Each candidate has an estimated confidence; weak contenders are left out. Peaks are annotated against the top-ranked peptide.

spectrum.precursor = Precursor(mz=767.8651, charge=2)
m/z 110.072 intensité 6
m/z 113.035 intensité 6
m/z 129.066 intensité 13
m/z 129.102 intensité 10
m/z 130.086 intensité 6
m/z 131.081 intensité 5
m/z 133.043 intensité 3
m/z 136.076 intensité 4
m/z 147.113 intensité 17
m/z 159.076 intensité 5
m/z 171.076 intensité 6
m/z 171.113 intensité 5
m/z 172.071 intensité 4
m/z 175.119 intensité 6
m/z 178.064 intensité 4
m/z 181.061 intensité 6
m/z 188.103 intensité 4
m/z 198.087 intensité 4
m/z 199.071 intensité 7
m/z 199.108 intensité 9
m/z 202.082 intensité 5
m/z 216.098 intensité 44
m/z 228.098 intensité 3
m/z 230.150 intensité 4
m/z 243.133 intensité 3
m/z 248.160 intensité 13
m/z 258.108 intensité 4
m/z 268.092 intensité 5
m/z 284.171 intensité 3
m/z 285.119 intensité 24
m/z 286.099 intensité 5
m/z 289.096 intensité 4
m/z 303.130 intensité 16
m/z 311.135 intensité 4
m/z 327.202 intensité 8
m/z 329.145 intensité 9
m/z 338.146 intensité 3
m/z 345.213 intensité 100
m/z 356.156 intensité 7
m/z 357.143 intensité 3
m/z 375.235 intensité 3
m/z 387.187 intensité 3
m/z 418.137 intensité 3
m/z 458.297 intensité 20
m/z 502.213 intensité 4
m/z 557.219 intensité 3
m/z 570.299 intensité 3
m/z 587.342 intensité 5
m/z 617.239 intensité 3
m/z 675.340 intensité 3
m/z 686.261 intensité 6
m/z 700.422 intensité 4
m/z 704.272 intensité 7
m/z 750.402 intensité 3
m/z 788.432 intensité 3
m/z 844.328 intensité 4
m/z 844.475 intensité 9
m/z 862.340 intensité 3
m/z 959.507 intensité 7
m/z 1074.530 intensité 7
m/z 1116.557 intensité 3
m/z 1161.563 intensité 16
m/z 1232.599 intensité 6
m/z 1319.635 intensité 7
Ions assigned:
  147.11 y1
  248.16 y2
  345.21 y3
  458.30 y4
  587.34 y5
  700.42 y6
  844.48 y8
  959.51 y9
  1074.53 y10
  1161.56 y11
  1232.60 y12
  1319.64 y13
  216.10 b2
  303.13 b3
  129.10 y1-H2O
  130.09 y1-NH3
  230.15 y2-H2O
  327.20 y3-H2O
  198.09 b2-H2O
  199.07 b2-NH3
  285.12 b3-H2O
  356.16 b4-H2O
  357.14 b4-NH3
  188.10 a2
  131.08 internal SA-CO
  159.08 internal SA
  171.11 internal PT-CO
  199.11 internal PT
  202.08 internal NS
  243.13 internal LE
  387.19 internal GSLE
Matches:
1. TNSASDDGSLEIPTK: 0.99
Mods: none
Matched intensity: 72%
Cleavages seen: 12 of 14
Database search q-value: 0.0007

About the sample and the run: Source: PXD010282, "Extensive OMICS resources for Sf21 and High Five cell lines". The study's record names Spodoptera frugiperda and Trichoplusia ni. Recorded for this sample: strain: Sf21; material: cells; extract: tryptic peptides, high pH reversed-phase prefractionated; method: MaxQuant Andromeda peak list, HCD FTMS. Peptides were generated by digestion with trypsin. The peak lists were processed by MaxQuant, which moves fragments of known charge to their 1+ m/z.